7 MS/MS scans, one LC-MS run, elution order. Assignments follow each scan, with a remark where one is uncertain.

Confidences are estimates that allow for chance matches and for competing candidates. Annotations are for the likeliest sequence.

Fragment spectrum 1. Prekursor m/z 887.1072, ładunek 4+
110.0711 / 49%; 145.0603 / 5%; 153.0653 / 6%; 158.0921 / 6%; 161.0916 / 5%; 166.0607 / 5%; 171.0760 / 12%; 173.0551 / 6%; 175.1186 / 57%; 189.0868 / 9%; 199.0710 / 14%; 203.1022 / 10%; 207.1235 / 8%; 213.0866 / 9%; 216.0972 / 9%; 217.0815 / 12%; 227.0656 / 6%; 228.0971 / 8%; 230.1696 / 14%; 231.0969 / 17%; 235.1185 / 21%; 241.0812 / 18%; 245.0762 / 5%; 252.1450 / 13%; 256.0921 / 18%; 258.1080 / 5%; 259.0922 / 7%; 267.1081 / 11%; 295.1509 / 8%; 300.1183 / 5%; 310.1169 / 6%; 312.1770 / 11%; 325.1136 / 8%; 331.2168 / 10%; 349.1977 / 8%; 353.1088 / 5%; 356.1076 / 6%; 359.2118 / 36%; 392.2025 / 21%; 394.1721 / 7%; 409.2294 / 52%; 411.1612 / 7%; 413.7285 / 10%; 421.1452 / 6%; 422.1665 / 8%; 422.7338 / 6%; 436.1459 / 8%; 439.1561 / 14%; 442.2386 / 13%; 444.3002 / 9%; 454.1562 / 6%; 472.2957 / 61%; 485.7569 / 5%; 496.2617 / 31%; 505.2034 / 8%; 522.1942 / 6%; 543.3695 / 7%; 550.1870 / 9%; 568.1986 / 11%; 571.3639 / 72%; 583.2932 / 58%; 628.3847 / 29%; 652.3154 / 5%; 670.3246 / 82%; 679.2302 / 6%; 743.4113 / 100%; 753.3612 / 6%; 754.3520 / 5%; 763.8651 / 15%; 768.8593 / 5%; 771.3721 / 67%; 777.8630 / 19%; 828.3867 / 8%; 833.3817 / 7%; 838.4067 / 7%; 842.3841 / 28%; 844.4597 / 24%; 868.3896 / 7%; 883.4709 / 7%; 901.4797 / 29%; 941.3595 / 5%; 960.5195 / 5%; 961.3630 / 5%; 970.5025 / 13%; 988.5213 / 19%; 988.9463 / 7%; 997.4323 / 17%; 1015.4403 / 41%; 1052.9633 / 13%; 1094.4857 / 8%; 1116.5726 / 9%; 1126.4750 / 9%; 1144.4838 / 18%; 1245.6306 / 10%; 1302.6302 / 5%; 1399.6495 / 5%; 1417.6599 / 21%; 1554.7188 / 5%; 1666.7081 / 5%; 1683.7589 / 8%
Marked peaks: y1 (175.1186), y2 (312.1770), y3 (409.2294), y4 (496.2617), y5 (583.2932), y6 (670.3246), y7 (771.3721), y9 (1015.4403), y10 (1144.4838), b1 (359.2118), b2 (472.2957), b3 (571.3639), b4 (628.3847), b5 (743.4113), b6 (844.4597), b7 (901.4797), b8 (988.5213), b9 (1116.5726), b11 (1302.6302), b12 (1417.6599), b13 (1554.7188), b13 2+ (777.8630), b14 (1683.7589), b14 2+ (842.3841), y1-NH3 (158.0921), y2-NH3 (295.1509), y3-NH3 (392.2025), y6-H2O (652.3154), y7-H2O (753.3612), y7-NH3 (754.3520), y8-H2O (868.3896), y9-H2O (997.4323), y10-H2O (1126.4750), b7-H2O (883.4709), b8-H2O (970.5025), b12-H2O (1399.6495), b13-H2O 2+ (768.8593), b14-H2O 2+ (833.3817), a1 (331.2168), a2 (444.3002), a3 (543.3695), a8 (960.5195), internal-GS (145.0603), internal-TS-CO (161.0916), internal-TS-H2O (171.0760), internal-GD (173.0551), internal-TS (189.0868), internal-DT-H2O (199.0710), internal-ET-CO (203.1022), internal-PH-CO (207.1235), internal-ET-H2O (213.0866), internal-SQ (216.0972), internal-DT (217.0815), internal-ED-H2O (227.0656), internal-ET (231.0969), internal-PH (235.1185), internal-EE-H2O (241.0812), internal-ED (245.0762), internal-QE (258.1080), internal-EE (259.0922), internal-HE (267.1081), internal-EGDH (439.1561), imm. H (110.0711), intact tag (230.1696)
Potential peptides:
#1 (+229.16)-ELVGDTGSQEGDHEPS(+79.97)GS(+79.97)ETEEDTSSSPHR | 0.80
#2 (+229.16)-ELVGDTGSQEGDHEPSGS(+79.97)ET(+79.97)EEDTSSSPHR | 0.10
#3 (+229.16)-ELVGDTGSQEGDHEPS(+79.97)GSET(+79.97)EEDTSSSPHR | 0.05

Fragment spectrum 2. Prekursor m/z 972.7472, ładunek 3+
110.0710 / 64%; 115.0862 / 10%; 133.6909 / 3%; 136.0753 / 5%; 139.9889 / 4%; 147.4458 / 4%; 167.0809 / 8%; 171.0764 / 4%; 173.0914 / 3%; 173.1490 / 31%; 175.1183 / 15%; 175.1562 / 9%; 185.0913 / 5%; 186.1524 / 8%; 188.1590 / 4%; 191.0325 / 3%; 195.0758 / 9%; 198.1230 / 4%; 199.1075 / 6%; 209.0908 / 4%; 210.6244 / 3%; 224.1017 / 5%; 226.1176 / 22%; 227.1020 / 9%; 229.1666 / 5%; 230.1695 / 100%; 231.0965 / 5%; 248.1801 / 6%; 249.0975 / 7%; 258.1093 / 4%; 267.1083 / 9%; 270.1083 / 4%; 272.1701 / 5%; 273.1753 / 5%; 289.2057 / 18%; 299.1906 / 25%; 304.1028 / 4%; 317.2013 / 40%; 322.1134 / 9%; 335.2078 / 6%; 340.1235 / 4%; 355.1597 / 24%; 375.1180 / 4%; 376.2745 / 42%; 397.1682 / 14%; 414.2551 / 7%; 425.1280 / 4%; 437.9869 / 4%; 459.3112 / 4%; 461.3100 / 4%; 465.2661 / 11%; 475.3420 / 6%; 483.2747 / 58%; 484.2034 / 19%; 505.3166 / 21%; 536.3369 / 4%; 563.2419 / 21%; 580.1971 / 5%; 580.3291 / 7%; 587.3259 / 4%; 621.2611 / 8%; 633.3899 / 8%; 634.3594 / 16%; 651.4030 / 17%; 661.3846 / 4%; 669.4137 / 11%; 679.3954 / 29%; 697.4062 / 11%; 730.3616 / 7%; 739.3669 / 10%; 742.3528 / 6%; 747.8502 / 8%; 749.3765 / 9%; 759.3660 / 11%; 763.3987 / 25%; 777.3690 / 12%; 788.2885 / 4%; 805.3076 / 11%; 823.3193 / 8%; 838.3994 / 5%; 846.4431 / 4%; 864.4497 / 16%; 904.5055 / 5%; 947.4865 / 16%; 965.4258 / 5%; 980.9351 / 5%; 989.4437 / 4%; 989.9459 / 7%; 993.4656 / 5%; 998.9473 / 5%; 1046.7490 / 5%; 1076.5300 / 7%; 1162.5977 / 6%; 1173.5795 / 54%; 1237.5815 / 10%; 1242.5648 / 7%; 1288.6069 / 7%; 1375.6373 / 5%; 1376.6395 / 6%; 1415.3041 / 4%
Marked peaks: y1 (376.2745), y2 (505.3166), y3 (634.3594), y4 (763.3987), y5 (864.4497), y8 (1237.5815), b1 (317.2013), b2 (414.2551), b5 (777.3690), y5-H2O (846.4431), y6-CH4SO (947.4865), y6-H2O (993.4656), y7-CH4SO (1076.5300), y8-CH4SO (1173.5795), y9-CH4SO (1288.6069), b3-H3PO4 (483.2747), b3-H2O (563.2419), b4-H3PO4 (580.3291), b5-H3PO4 (679.3954), b5-H2O (759.3660), b7-H3PO4 (904.5055), b9-H3PO4 (1162.5977), b9-H2O (1242.5648), a1 (289.2057), a5 (749.3765), internal-PQE (355.1597), internal-PQEE (484.2034), internal-PQEEH (621.2611), imm. H (110.0710), intact tag (230.1695)
Potential peptides:
#1 (+229.16)-SPS(+79.97)PVPQEEHS(+79.97)DPEM(+15.99)TEEEK(+229.16) | 0.65
#2 (+229.16)-S(+79.97)PSPVPQEEHS(+79.97)DPEM(+15.99)TEEEK(+229.16) | 0.35

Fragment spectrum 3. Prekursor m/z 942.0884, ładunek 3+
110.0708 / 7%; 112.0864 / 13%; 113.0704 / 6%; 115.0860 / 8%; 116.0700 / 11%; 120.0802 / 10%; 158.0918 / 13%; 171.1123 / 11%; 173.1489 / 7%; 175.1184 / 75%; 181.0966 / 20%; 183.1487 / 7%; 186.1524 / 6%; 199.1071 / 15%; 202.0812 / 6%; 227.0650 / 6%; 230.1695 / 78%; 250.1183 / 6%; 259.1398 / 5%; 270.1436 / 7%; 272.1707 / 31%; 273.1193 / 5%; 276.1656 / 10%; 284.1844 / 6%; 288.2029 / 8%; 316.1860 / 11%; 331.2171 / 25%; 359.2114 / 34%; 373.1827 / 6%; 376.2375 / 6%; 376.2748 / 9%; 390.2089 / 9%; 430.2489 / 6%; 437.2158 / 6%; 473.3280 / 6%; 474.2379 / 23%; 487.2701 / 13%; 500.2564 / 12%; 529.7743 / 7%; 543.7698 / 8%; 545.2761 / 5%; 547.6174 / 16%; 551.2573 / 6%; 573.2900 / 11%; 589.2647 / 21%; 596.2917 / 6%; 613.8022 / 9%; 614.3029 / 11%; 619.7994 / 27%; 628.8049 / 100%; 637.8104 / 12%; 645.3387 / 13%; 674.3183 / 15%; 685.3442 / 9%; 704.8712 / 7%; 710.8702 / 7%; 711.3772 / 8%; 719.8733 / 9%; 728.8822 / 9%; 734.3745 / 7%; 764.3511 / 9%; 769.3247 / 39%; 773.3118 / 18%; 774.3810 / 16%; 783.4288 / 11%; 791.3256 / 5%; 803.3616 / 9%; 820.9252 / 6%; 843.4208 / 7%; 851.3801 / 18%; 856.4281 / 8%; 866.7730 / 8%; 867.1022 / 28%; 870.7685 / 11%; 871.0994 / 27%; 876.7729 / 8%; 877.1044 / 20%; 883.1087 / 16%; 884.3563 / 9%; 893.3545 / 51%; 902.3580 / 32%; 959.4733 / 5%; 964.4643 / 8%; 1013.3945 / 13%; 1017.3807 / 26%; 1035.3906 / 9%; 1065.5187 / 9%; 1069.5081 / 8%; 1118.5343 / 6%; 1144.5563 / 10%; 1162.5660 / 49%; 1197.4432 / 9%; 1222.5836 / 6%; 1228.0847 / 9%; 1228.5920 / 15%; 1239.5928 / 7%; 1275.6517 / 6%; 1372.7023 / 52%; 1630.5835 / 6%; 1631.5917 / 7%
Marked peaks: y1 (175.1184), y2 (276.1656), y3 (390.2089), y7 (764.3511), y8 (851.3801), y9 (964.4643), y10 (1065.5187), y11 (1162.5660), y12 (1275.6517), y13 (1372.7023), b1 (359.2114), b2 (487.2701), b4 (645.3387), b5 (774.3810), y1-NH3 (158.0918), y2-NH3 (259.1398), y3-NH3 (373.1827), y11-H2O (1144.5563), b7-H3PO4 2+ (500.2564), b8-H3PO4 2+ (543.7698), a1 (331.2171), internal-PTISSS (573.2900), imm. R-NH3 (112.0864), intact tag (230.1695)
Potential peptides:
#1 (+229.16)-EQGTES(+79.97)RSST(+79.97)PLPTISSSAENTR | 0.70
#2 (+229.16)-EQGTES(+79.97)RSS(+79.97)TPLPTISSSAENTR | 0.20
#3 (+229.16)-EQGTESRS(+79.97)ST(+79.97)PLPTISSSAENTR | 0.05

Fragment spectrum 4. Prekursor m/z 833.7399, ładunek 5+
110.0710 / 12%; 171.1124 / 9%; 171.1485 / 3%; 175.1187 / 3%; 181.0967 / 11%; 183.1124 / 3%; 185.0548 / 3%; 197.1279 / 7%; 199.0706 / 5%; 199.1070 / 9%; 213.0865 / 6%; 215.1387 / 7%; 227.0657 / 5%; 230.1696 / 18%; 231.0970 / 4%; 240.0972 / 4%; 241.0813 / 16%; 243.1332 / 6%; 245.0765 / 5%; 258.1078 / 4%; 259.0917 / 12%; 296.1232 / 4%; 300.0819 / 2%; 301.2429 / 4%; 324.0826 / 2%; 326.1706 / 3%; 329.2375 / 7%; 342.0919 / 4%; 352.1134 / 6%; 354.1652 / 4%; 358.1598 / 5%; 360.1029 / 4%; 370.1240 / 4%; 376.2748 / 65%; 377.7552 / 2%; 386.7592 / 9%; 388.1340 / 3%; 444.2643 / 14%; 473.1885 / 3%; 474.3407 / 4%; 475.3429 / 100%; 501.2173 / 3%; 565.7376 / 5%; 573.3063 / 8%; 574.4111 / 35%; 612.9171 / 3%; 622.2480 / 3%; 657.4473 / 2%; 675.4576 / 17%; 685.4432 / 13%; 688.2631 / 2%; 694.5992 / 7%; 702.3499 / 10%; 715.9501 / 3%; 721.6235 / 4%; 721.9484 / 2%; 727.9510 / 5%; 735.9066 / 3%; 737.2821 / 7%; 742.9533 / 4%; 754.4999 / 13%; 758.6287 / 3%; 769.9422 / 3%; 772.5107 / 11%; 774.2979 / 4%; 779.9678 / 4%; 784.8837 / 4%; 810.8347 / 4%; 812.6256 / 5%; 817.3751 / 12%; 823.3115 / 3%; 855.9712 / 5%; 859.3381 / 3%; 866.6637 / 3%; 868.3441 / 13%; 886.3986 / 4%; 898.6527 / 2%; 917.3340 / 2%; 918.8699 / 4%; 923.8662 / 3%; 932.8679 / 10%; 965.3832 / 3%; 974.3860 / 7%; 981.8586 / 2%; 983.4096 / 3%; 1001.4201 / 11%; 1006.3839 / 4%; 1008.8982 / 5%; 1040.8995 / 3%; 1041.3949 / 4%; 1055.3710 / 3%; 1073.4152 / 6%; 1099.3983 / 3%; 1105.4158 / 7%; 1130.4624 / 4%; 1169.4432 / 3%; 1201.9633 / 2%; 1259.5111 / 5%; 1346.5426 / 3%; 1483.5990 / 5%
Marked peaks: y1 (376.2748), y2 (475.3429), y3 (574.4111), y4 (675.4576), y5 (772.5107), y5 2+ (386.7592), b1 (329.2375), b2 (444.2643), b3 (573.3063), b4 (702.3499), b5 (817.3751), b7 (1099.3983), b13 2+ (917.3340), b14 2+ (981.8586), b15 2+ (1055.3710), y4-H2O (657.4473), y5-H2O (754.4999), y5-H2O 2+ (377.7552), b6-H3PO4 (886.3986), b7-H3PO4 (1001.4201), b8-H3PO4 (1130.4624), b9-H3PO4 (1259.5111), b10-H3PO4 (1346.5426), b11-H3PO4 (1483.5990), b12-H3PO4 2+ (810.8347), b13-H3PO4 2+ (868.3441), b14-H3PO4 2+ (932.8679), b15-H3PO4 2+ (1006.3839), a1 (301.2429), internal-PT-CO (171.1124), internal-PT-H2O (181.0967), internal-PT (199.1070), internal-DP (213.0865), internal-EL-CO (215.1387), internal-DE-H2O (227.0657), internal-EE-CO (231.0970), internal-EQ-H2O (240.0972), internal-EE-H2O (241.0813), internal-EL (243.1332), internal-DE (245.0765), internal-EQ (258.1078), internal-EE (259.0917), internal-EDD-H2O (342.0919), internal-LED (358.1598), internal-EDD (360.1029), internal-EEE-H2O (370.1240), internal-EEE (388.1340), internal-LEDD (473.1885), internal-EEEL (501.2173), imm. H (110.0710), intact tag (230.1696)
Potential peptides:
#1 (+229.16)-VDEEDS(+79.97)DEESHHDEM(+15.99)S(+79.97)EQEEELEDDPTVVK(+229.16) | 0.98
Chemical formula: C157[13C]8H254N38[15N]2O79P2S | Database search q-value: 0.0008

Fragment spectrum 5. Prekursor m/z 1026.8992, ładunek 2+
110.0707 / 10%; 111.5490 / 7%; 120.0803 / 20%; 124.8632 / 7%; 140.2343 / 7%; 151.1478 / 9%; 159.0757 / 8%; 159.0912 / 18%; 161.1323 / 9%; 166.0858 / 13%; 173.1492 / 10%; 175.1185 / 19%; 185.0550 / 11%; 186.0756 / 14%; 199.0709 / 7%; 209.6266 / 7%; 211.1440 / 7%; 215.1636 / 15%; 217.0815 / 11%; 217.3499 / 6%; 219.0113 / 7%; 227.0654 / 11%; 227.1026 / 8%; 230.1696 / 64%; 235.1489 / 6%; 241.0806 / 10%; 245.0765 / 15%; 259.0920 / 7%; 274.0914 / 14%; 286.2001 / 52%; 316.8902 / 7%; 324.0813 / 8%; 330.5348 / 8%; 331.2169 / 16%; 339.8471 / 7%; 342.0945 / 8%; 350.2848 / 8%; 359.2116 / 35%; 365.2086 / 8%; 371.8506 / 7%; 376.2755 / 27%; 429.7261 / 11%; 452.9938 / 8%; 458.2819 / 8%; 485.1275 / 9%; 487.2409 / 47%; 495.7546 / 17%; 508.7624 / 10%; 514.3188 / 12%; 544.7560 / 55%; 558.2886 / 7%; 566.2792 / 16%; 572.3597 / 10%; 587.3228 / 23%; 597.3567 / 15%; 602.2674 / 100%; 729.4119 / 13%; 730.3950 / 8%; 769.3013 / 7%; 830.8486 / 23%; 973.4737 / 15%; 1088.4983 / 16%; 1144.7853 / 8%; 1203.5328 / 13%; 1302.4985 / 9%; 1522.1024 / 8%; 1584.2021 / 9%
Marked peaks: y1 (166.0858), b1 (359.2116), b2 (458.2819), b4 (729.4119), b6 (973.4737), b7 (1088.4983), b7 2+ (544.7560), b8 (1203.5328), b8 2+ (602.2674), b3-NH3 (597.3567), b12-H3PO4 2+ (830.8486), a1 (331.2169), imm. F (120.0803), imm. W (159.0912), intact tag (230.1696)
Potential peptides:
#1 (+229.16)-EVRDEDDDWSS(+79.97)DEF | 0.55
#2 (+229.16)-EVRDEDDDWS(+79.97)SDEF | 0.45

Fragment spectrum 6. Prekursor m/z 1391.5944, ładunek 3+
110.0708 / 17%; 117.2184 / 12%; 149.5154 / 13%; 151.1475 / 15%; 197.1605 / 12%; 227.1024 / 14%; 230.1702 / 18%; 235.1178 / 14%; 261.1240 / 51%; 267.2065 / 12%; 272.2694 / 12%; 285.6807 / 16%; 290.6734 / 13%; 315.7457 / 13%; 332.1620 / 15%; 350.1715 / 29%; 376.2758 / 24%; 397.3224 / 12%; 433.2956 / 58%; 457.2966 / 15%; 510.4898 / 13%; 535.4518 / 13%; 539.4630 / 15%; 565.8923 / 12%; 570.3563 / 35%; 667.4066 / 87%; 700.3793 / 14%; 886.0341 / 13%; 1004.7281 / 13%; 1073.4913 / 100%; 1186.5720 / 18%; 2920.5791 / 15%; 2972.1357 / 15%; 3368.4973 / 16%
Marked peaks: y1 (376.2758), y2 (433.2956), y3 (570.3563), y3 2+ (285.6807), y4 (667.4066), b3 (457.2966), b5 (700.3793), b8 (1073.4913), b9 (1186.5720), internal-PE (227.1024), internal-PH (235.1178), imm. H (110.0708), intact tag (230.1702)
Potential peptides:
#1 (+229.16)-GAVENEEDLPELS(+79.97)DS(+79.97)GDEAAWEDEDDADLPHGK(+229.16) | 0.90
Chemical formula: C163[13C]8H258N40[15N]2O75P2 | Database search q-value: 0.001

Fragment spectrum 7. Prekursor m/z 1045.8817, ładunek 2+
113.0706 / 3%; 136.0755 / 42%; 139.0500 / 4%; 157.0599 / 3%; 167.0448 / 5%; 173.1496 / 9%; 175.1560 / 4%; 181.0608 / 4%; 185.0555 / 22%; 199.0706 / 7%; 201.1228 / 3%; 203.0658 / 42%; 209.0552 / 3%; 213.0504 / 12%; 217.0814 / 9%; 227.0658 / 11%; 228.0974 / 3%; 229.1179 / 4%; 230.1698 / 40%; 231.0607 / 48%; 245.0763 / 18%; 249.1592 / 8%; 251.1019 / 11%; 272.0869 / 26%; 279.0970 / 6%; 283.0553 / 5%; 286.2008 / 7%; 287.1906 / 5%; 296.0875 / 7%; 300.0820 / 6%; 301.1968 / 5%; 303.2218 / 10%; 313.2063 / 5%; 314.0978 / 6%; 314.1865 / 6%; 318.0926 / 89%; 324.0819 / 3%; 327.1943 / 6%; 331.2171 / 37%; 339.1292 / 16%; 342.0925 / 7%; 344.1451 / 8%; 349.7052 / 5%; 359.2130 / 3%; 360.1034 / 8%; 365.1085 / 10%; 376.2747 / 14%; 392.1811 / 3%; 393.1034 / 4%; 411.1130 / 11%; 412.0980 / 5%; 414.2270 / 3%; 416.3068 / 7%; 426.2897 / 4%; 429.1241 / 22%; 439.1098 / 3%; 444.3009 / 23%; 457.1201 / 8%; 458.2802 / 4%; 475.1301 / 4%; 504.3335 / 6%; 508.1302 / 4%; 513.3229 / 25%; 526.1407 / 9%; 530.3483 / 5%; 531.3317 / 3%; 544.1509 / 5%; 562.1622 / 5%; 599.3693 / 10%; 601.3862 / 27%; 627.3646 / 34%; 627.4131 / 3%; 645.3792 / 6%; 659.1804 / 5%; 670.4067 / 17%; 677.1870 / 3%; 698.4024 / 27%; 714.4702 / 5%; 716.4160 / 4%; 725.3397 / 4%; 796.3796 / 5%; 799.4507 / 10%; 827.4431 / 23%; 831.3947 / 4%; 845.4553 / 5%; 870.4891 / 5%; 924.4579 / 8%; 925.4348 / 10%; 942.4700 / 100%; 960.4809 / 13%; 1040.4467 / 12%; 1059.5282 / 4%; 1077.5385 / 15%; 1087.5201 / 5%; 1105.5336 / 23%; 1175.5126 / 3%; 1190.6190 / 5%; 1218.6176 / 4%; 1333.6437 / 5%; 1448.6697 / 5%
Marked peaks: b1 (331.2171), b2 (444.3009), b4 (725.3397), b5 (796.3796), b7 (1040.4467), y2-H3PO4 (203.0658), y3-H3PO4 (318.0926), y5-H3PO4 (562.1622), y6-H3PO4 (677.1870), b2-H2O (426.2897), b3-H3PO4 (513.3229), b4-H3PO4 (627.3646), b5-H3PO4 (698.4024), b6-H3PO4 (827.4431), b7-H3PO4 (942.4700), b8-H3PO4 (1105.5336), b9-H3PO4 (1218.6176), b10-H3PO4 (1333.6437), b11-H3PO4 (1448.6697), a1 (303.2218), a2 (416.3068), internal-LD-CO (201.1228), internal-ED-CO (217.0814), internal-ED-H2O (227.0658), internal-LD (229.1179), internal-DD (231.0607), internal-ED (245.0763), internal-DY-CO (251.1019), internal-DY (279.0970), internal-DDE-H2O (342.0925), internal-LDD (344.1451), internal-DDE (360.1034), internal-DYL (392.1811), internal-DDED (475.1301), imm. Y (136.0755), intact tag (230.1698)
Potential peptides:
#1 (+229.16)-TLS(+79.97)NAEDYLDDEDS(+79.97)D | 0.99
Chemical formula: C76[13C]4H122N17[15N]O43P2

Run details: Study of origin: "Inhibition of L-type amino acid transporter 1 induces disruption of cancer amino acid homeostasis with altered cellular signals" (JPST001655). This sample is of Homo sapiens origin. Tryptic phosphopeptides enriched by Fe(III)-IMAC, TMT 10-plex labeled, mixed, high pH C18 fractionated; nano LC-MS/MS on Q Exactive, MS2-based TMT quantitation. Experimental condition: material: biliary tract cancer cells; strain: KKU-100; time: 15 min; extract: Fe(III)-IMAC phosphopeptide enrichment. The protease here was trypsin. Spectrometer: Q Exactive.